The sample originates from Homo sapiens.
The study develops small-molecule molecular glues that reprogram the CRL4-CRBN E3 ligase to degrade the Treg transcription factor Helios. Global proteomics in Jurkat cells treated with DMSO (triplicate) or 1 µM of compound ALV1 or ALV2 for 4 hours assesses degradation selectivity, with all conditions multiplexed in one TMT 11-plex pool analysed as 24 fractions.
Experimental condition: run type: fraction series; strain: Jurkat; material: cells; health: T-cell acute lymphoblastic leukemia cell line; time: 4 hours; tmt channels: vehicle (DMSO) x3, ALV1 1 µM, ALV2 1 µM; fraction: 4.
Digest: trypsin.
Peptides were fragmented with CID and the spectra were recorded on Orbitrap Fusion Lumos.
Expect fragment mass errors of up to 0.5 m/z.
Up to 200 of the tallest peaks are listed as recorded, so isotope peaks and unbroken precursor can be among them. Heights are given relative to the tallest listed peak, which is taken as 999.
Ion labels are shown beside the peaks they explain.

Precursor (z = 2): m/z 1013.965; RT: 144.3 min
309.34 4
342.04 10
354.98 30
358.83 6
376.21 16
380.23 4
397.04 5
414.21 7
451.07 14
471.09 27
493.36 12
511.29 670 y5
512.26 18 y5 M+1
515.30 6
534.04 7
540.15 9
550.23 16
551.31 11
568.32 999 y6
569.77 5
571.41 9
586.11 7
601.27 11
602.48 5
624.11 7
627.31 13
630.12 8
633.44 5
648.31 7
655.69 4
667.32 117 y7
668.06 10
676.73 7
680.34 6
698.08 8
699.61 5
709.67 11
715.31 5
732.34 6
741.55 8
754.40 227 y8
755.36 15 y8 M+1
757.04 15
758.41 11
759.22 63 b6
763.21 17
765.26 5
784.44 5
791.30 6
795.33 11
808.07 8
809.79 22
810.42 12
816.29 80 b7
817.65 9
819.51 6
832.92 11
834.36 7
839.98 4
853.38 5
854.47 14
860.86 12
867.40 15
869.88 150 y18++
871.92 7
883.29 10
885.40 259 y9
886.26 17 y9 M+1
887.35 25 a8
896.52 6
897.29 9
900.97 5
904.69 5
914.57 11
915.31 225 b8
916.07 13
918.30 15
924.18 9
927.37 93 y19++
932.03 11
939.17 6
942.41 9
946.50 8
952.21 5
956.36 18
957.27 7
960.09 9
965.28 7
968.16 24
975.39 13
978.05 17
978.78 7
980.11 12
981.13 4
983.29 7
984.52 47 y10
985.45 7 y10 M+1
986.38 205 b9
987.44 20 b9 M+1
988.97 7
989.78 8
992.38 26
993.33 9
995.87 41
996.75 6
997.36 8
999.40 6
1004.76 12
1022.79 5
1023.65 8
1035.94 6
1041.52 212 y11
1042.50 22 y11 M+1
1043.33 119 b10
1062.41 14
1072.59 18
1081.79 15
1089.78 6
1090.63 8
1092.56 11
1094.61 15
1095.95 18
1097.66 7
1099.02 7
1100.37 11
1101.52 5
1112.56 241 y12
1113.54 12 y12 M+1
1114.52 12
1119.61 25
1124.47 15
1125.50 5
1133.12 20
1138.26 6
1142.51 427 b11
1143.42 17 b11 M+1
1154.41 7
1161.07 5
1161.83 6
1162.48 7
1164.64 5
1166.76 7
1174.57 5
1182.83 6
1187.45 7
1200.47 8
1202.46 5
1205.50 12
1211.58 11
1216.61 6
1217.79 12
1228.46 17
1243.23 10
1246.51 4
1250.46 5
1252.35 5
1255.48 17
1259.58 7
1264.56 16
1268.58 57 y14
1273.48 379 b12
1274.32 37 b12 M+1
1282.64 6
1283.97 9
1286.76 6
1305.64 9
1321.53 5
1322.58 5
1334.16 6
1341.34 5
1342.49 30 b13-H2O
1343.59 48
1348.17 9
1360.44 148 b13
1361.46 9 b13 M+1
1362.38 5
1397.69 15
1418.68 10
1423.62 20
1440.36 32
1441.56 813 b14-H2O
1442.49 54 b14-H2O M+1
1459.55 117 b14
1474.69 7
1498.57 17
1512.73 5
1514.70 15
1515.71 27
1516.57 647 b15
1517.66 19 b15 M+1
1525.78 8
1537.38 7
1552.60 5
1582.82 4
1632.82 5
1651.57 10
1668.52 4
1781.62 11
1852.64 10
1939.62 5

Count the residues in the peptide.
A total of 20 residues.

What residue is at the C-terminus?
R (arginine).

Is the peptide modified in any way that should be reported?
Yes, list acetylation on the N-terminus.

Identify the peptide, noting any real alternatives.
1) [Acetyl]-MDPEDEGVAGVMSVGPPAAR 99%